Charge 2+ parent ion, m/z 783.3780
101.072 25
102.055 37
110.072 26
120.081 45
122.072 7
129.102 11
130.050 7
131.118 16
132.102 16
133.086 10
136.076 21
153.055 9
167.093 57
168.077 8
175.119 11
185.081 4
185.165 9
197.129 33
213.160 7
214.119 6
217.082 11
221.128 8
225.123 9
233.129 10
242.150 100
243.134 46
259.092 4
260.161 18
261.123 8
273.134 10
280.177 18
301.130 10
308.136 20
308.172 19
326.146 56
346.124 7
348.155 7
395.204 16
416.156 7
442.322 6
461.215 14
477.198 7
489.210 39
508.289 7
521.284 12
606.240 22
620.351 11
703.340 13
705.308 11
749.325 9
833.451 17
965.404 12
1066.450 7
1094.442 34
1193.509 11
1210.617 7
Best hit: TSHYPYSEEVLQL, probability 99%
Modified residues: none; Theoretical neutral mass: 1564.7409 Da; Intensity explained: 55%; Bonds covered: 8 of 12; Species: Rattus norvegicus; Observed mass: 1564.741 Da; Cleavage: one end was not made by the enzyme
Interpreted peaks: 132.102 is y1, 260.161 is y2, 326.146 is b3, 489.210 is b4, 749.325 is b6, 965.404 is b8, 1094.442 is b9, 1193.509 is b10, 242.150 is y2-H2O, 243.134 is y2-NH3, 308.136 is b3-H2O, 461.215 is a4, 1066.450 is a9, 346.124 is int. SEE, 348.155 is int. PYS, 477.198 is int. PYSE, 606.240 is int. PYSEE, 705.308 is int. PYSEEV, 101.072 is immonium Q, 102.055 is immonium E, 110.072 is immonium H, 136.076 is immonium Y

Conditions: Sample source (organism): Rattus norvegicus. The digest was prepared with trypsin.